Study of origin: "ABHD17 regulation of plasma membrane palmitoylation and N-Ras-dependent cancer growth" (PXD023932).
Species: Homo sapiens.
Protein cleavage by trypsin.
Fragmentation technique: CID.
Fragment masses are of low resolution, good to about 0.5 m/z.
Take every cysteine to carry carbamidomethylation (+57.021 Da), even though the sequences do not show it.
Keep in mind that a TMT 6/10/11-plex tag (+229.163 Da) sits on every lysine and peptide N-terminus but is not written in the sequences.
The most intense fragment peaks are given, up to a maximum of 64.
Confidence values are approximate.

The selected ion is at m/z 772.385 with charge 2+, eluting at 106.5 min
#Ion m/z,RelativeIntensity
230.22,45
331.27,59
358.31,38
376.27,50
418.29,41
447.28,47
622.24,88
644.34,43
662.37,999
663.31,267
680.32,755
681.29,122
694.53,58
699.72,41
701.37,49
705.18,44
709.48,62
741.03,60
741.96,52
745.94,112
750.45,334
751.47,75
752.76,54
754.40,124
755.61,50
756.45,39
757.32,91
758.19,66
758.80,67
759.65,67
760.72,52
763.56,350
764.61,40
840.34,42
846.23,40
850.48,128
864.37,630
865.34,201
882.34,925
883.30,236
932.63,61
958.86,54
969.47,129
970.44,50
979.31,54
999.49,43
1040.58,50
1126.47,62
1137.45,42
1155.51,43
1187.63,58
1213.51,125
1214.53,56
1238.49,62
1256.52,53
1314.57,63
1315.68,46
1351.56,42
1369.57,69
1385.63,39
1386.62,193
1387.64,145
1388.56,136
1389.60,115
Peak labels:
y5	662.37
y7	864.37
y9	1126.47
y10	1213.51
b1	331.27
b2	418.29
b4	680.32
b6	882.34
b7	969.47
b8	1155.51
b9	1256.52
b10	1369.57
y5-H2O	644.34
b8-H2O	1137.45
b9-H2O	1238.49
b10-H2O	1351.56
prec-H2O++	763.56
y5 M+1	663.31
b4 M+1	681.29
y7 M+1	865.34
b6 M+1	883.30
b7 M+1	970.44
y10 M+1	1214.53
Call: TSFDSDSWTLR 99%
Molecular formula: C65[13C]4H103N16[15N]O23
Explained intensity: 64%
Cleavages seen: 8 of 10
From protein: T-lymphocyte activation antigen CD86 (CD86, P42081)
Residues: 86-96
Observed mass: 1542.755 Da